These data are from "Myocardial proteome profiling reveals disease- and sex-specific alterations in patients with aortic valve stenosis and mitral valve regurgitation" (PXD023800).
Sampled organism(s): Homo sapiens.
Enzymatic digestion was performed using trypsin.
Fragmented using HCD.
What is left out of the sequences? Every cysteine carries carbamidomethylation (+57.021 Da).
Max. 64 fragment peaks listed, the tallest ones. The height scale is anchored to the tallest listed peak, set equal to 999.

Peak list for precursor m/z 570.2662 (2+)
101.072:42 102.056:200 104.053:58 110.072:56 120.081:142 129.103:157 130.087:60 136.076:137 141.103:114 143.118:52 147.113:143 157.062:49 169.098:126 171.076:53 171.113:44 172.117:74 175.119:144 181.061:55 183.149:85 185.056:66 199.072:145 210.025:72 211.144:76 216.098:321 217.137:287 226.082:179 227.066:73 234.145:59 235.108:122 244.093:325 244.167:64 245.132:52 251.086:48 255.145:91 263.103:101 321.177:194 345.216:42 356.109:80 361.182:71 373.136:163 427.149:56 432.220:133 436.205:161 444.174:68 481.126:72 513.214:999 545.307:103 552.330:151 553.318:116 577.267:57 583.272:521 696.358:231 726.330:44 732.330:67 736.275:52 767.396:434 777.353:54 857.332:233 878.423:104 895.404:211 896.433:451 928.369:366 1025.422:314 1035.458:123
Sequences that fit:
  NEEAIFDSSK	99%
Elemental formula: C48H74N12O20
Monoisotopic mass: 1138.5142 Da
Precursor error: +3.2 ppm
Share of listed intensity explained: 43%
Bonds covered: 8 of 9
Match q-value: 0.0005
Order not shown by the fragments: N1-E2
Fragment matches: 147.11 is y1 | 234.15 is y2 | 321.18 is y3 | 436.21 is y4 | 583.27 is y5 | 696.36 is y6 | 767.40 is y7 | 896.43 is y8 | 244.09 is b2 | 373.14 is b3 | 444.17 is b4 | 129.10 is y1-18 | 130.09 is y1-17 | 878.42 is y8-18 | 226.08 is b2-18 | 227.07 is b2-17 | 356.11 is b3-17 | 427.15 is b4-17 | 216.10 is a2 | 102.06 is imm. E | 120.08 is imm. F